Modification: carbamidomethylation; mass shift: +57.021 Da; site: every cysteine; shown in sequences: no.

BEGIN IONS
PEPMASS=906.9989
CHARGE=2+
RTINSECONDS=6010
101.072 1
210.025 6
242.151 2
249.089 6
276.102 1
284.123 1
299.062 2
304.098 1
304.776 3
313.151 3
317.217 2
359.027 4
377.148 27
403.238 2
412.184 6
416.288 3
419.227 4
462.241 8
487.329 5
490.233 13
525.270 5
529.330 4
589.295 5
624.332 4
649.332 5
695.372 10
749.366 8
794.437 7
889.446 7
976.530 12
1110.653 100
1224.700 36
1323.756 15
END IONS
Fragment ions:
ion	m/z
y3 +AVK	317.22
y4 +V	416.29
y5 +A	487.33
y11	1110.65
y12 +N	1224.70
y13 +V	1323.76
b2 +TM(ox)	249.09
b3 +Q	377.15
b4 +I	490.23
b5 +V	589.30
b3-CH4SO	313.15
a4	462.24
int QI	242.15
int M(ox)Q	276.10
int PEG	284.12
int PEGQ	412.18
int PEGQL	525.27
int PEGQLV	624.33
immonium Q	101.07
Best candidate: TM(ox)QIVNPEGQLVAVAVK
Conf.: 0.99
Other contenders: none close
Calculated monoisotopic mass: 1811.9815 Da | Precursor mass error: +1.0 ppm | Share of listed intensity explained: 76% | Bond coverage: 8 of 16 | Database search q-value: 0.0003 | Protein match: Uncharacterized protein (CHLRE_03g206750v5, A0A2K3DYY4) | Location: 182-198 | Protein's organism: Chlamydomonas reinhardtii | Observed mass: 1811.983 Da

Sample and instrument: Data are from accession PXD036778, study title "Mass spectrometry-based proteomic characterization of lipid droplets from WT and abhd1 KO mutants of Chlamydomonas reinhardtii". This sample is of Chlamydomonas reinhardtii origin. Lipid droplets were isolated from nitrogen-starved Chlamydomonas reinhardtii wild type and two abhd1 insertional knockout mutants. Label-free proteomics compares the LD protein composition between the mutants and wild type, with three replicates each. Proteolytic enzyme: trypsin. Run on Q Exactive HF.